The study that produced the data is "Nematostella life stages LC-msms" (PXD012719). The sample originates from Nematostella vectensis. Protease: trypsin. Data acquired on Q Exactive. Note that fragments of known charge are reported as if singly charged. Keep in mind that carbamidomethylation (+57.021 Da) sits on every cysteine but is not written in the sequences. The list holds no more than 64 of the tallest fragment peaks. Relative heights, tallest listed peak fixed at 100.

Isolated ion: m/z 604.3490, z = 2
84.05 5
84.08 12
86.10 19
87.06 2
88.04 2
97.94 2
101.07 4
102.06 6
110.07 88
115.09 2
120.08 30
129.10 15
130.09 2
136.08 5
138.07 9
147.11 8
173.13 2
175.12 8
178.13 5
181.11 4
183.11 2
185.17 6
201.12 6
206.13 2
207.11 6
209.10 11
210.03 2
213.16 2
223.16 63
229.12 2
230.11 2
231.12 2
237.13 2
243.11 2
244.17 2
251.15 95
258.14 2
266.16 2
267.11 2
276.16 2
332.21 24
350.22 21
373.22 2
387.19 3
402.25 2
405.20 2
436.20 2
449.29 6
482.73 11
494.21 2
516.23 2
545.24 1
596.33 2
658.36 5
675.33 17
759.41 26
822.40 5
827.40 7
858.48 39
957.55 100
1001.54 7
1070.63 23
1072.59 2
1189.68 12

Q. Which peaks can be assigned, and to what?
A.
175.12,y1+ +R
402.25,y4+ +GGL
658.36,y7+ +NAA
759.41,y8+ +T
858.48,y9+ +V
957.55,y10+ +V
1070.63,y11+ +L
251.15,b2+ +HL
350.22,b3+ +V
449.29,b4+ +V
332.21,b3-H2O+
223.16,a2+
173.13,VT-CO internal
183.11,VT-H2O internal
185.17,LV-CO internal
201.12,VT internal
213.16,LV internal
86.10,immonium L/I
87.06,immonium N
110.07,immonium H

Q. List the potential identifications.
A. HLVVTNAAGGLR (99%)

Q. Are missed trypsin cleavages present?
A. Missed sites: 0.